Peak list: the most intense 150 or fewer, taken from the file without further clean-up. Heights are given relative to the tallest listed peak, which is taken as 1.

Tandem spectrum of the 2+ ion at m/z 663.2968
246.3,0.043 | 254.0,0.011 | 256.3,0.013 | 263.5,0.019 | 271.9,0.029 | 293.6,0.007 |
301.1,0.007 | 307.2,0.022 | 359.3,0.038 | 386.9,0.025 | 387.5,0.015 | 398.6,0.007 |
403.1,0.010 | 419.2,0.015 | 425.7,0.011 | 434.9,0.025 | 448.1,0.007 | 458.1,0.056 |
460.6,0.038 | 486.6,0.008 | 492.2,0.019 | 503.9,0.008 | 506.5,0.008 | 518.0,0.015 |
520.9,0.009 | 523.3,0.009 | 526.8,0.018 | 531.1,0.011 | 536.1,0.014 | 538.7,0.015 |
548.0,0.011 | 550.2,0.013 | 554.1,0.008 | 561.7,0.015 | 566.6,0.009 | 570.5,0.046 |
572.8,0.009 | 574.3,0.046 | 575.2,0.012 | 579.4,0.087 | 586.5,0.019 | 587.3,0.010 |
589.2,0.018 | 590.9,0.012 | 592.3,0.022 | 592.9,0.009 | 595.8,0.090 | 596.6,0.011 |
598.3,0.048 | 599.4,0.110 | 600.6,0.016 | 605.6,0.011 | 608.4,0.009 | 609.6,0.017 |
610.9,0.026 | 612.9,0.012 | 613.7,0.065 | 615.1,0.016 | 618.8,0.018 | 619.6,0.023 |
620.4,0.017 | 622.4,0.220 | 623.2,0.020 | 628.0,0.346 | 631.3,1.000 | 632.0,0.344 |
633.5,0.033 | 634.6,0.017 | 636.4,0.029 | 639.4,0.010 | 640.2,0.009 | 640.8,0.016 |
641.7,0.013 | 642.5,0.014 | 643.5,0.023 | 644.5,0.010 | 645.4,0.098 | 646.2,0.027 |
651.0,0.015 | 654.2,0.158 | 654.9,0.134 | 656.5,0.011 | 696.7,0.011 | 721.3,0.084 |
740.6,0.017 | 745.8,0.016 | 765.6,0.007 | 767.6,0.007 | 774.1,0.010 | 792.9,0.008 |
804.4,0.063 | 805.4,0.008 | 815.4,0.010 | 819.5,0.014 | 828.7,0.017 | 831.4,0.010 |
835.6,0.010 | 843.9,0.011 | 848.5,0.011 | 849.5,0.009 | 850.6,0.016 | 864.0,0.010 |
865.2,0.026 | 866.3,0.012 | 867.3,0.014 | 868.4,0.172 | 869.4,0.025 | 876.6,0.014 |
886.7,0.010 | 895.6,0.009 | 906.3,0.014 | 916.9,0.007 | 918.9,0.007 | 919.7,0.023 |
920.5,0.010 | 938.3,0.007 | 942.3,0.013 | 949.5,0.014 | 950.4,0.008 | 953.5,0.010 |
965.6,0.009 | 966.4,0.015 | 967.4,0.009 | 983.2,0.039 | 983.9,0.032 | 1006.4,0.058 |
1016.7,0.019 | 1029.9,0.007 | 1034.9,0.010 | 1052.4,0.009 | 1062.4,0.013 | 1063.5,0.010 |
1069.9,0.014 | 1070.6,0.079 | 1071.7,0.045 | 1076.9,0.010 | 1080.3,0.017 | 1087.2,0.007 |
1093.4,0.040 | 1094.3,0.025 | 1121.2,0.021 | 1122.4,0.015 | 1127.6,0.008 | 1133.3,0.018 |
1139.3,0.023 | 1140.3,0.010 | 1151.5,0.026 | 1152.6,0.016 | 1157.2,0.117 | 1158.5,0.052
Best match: APSSDM[+15.9949]M[+15.9949]NTLAR [secure, 99%]
Formula: C51H88N16O21S2; Calculated mass: 1324.5751 Da; Bond coverage: 10 of 11; Stretches of unproven order: N8-T9
Peak annotations:
| m/z | ion |
|---|---|
| 246.3 | y2 |
| 359.3 | y3 |
| 574.3 | y5 |
| 721.3 | y6 |
| 868.4 | y7 |
| 434.9 | y7++ |
| 983.2 | y8 |
| 1070.6 | y9 |
| 1157.2 | y10 |
| 579.4 | y10++ |
| 628.0 | y11++ |
| 458.1 | b5 |
| 1151.5 | b11 |
| 1139.3 | y10-H2O |
| 654.2 | precursor-H2O++ |
| 575.2 | y5 isotope |
| 869.4 | y7 isotope |
| 1071.7 | y9 isotope |
| 1140.3 | y10-H2O isotope |
| 1152.6 | b11 isotope |

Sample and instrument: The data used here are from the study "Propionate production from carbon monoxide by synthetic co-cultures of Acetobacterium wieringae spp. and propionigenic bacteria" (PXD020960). Organisms in this study: Acetobacterium wieringae and Anaerotignum neopropionicum DSM 3847. The protease here was trypsin. Which instrument and fragmentation? LTQ Orbitrap and CID. The fragment scans are low resolution (about ±0.5 m/z).